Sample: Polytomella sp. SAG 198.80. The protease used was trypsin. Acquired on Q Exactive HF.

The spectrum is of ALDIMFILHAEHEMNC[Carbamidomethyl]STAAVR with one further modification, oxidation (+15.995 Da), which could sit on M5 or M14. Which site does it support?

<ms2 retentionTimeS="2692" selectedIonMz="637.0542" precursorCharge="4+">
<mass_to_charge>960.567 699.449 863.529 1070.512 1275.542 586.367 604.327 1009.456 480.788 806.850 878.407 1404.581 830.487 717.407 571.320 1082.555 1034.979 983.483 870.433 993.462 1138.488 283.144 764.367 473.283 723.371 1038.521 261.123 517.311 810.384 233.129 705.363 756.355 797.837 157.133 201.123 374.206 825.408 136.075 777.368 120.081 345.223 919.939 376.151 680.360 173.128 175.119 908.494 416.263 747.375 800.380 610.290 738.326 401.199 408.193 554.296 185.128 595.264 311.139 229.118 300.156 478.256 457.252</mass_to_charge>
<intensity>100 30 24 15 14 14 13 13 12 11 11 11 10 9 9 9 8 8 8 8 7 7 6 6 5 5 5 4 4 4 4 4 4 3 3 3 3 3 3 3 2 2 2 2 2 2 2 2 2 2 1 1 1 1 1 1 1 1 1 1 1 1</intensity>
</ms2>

The ion evidence from y_14^2 at 806.850, y_9 at 1009.456 and y_11 at 1275.542 matches a modified M5 and not a modification on M14. The modification is placed on M5, which gives ALDIM[Oxidation]FILHAEHEMNC[Carbamidomethyl]STAAVR.

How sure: 0.99
Fragment matches: 120.081 immonium F, 157.133 a_2, 175.119 y_1, 185.128 b_2, 300.156 b_3, 345.223 y_3, 376.151 internal-DIM[Oxidation], 408.193 internal-IM[Oxidation]F, 416.263 y_4, 517.311 y_5, 738.326 y_13^2, 764.367 y_7, 797.837 y_14-H2O^2, 806.850 y_14^2, 825.408 y_21^3, 878.407 y_8, 919.939 y_16^2, 993.462 y_17^2, 1009.456 y_9, 1138.488 y_10, 1275.542 y_11, 1404.581 y_12